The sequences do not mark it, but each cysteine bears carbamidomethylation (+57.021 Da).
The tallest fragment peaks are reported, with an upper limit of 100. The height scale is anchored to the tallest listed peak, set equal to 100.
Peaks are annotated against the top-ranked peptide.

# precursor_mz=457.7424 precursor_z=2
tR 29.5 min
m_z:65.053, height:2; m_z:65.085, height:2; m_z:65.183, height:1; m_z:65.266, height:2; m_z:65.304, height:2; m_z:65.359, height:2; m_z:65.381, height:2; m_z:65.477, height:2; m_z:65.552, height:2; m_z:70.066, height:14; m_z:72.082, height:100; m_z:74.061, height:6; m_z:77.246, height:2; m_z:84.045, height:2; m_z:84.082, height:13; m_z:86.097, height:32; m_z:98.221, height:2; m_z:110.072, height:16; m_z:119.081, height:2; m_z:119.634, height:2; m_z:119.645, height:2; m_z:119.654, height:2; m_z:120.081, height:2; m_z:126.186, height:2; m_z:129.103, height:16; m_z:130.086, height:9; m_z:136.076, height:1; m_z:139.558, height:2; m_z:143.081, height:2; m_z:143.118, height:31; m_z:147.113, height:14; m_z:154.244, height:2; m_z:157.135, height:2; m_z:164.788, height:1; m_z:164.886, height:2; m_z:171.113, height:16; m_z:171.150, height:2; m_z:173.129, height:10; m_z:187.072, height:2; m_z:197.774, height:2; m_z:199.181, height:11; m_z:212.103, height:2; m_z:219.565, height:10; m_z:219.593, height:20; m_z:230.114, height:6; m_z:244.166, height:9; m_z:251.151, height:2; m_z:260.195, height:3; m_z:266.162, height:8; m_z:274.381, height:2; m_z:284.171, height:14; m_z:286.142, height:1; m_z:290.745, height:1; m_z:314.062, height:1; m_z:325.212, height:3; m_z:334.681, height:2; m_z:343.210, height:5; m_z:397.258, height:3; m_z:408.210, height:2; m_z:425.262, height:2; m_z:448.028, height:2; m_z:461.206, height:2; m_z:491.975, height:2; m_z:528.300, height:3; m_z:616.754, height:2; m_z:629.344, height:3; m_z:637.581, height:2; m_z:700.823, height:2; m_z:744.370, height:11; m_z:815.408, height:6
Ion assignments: 72.082 (Imm-V); 74.061 (Imm-T); 84.082 (Imm-K-NH3); 86.097 (Imm-L/I); 110.072 (Imm-H); 129.103 (y1-H2O+); 130.086 (y1-NH3+); 143.118 (a2+); 147.113 (y1+); 171.113 (b2+); 187.072 (int. AD); 251.151 (int. LH); 266.162 (y2-H2O+); 284.171 (y2+); 286.142 (b3+); 397.258 (y3+); 408.210 (y7++); 461.206 (int. DTML); 528.300 (y4+); 629.344 (y5+); 744.370 (y6+); 815.408 (y7+)
Peptide: VADTMLHK (firm, 99%)
Formula: C39H67N11O12S
Monoisotopic mass: 913.4691 Da
Backbone bonds with an ion: 7 of 7
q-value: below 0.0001

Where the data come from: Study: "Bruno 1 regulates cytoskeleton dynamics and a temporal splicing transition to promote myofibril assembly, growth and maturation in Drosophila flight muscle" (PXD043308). The sample was taken from Drosophila melanogaster. Sample conditions: material: flight muscle. Digestion of the proteins employed trypsin. Data were collected with HCD fragmentation on Q Exactive HF.